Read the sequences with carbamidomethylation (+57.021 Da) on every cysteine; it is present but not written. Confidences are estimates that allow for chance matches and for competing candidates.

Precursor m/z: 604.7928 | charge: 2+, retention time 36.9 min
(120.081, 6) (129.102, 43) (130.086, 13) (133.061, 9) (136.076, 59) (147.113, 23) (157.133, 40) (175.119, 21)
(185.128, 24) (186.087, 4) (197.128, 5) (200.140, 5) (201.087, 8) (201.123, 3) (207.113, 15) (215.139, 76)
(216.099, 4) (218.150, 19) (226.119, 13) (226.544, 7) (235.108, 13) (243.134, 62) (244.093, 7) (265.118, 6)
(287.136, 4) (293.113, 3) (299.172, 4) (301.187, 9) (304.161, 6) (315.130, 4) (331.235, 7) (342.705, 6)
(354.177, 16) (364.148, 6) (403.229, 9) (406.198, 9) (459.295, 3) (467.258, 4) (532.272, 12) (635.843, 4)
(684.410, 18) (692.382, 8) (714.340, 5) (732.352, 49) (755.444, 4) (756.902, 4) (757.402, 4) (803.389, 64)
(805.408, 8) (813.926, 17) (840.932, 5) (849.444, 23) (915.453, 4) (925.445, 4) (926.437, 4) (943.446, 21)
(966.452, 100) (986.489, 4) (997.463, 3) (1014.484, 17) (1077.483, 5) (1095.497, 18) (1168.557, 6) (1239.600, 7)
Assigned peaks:
y1 +R 175.12
y2 +E 304.16
y3 +V 403.23
y4 +E 532.27
y6 +EA 732.35
y7 +A 803.39
y8 +Y 966.45
y9 +E 1095.50
b2 +LE 243.13
b3 +Y 406.20
y2-NH3 287.14
y6-H2O 714.34
y9-H2O 1077.48
a2 215.14
AE internal 201.09
YA-CO internal 207.11
YA internal 235.11
EY-CO internal 265.12
EY internal 293.11
EYA internal 364.15
immonium Y 136.08
Sequence: LEYAEAEVER, probability 99%
Modified residues: none
Monoisotopic mass: 1207.5721 Da
Explained intensity: 55%
Observed mass: 1207.571 Da
Residues the ladder does not order: E5-A6
Probable second peptide in the scan: IANEIERETAPQQLAK/3 at m/z 604.33, with y1 147.11, b2 185.13, y2 218.15, b3 299.17, y3 331.24, y4 459.30, y7 755.44

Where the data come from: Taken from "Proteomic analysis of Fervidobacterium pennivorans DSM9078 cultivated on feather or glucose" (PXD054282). Organism(s): Fervidobacterium pennivorans DSM 9078. Digestion enzyme: trypsin. Instrument for these spectra: Orbitrap Exploris 480.